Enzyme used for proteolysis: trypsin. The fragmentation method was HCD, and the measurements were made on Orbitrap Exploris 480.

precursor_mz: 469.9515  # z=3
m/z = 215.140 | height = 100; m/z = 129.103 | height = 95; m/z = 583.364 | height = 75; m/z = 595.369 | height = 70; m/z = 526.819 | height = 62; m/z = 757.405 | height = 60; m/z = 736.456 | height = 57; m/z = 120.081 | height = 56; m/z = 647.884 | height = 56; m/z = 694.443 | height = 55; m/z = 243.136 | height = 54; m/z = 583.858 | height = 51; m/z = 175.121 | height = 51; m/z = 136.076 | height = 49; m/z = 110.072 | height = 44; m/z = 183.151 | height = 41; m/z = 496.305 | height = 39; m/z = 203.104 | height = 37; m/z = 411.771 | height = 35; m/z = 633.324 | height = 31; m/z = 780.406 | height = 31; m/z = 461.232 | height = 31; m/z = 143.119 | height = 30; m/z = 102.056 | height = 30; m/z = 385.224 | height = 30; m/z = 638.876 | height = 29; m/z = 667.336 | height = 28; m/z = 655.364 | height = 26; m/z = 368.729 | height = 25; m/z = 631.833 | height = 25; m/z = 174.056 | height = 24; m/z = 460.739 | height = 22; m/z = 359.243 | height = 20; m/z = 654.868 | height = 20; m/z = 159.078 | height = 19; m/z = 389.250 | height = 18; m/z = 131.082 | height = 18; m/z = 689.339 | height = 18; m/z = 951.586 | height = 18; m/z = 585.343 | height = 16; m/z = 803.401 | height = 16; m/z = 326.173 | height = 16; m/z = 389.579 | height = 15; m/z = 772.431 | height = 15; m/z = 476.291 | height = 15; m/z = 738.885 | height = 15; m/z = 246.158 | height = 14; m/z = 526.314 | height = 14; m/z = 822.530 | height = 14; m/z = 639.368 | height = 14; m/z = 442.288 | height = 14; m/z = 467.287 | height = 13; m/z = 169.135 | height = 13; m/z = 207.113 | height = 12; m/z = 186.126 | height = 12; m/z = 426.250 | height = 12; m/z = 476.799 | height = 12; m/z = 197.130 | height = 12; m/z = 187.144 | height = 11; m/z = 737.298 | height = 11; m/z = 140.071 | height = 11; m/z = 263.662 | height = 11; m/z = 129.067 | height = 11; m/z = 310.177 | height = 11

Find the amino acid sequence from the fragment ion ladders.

Since the precursor at m/z 469.9515 has charge 3+, its neutral mass is 1406.833 Da.

y series, read from the C-terminus, starting from water plus a proton (19.018):
y1 175.121: +156.103 = R
y2 246.158: +71.037 = A
y3 359.243: +113.085 = L/I
y4 496.305: +137.062 = H
y5 595.369: +99.064 = V
y6 694.443: +99.074 = V
y7 822.530: +128.087 = K
y8 951.586: +129.056 = E
End of the y ladder to MH+: 456.25 = an unassigned stretch

Partial sequence: [gap 456.25]EKVVHLAR. L = Leu or Ile.

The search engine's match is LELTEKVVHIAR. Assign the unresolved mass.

The gap of 456.25 is LELT, calculated 456.258.
Its calculated mass is 1406.825 Da, and the precursor gives 1406.833.

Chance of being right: 99%
Ions assigned:
* 215.140 = a2
* 583.364 = y10++
* 595.369 = y5
* 526.819 = y9++
* 647.884 = y11++
* 694.443 = y6
* 243.136 = b2
* 175.121 = y1
* 110.072 = imm. H
* 496.305 = y4
* 411.771 = y7++
* 102.056 = imm. E
* 638.876 = y11-H2O++
* 359.243 = y3
* 951.586 = y8
* 476.291 = y8++
* 246.158 = y2
* 822.530 = y7
* 639.368 = y11-NH3++
* 467.287 = y8-H2O++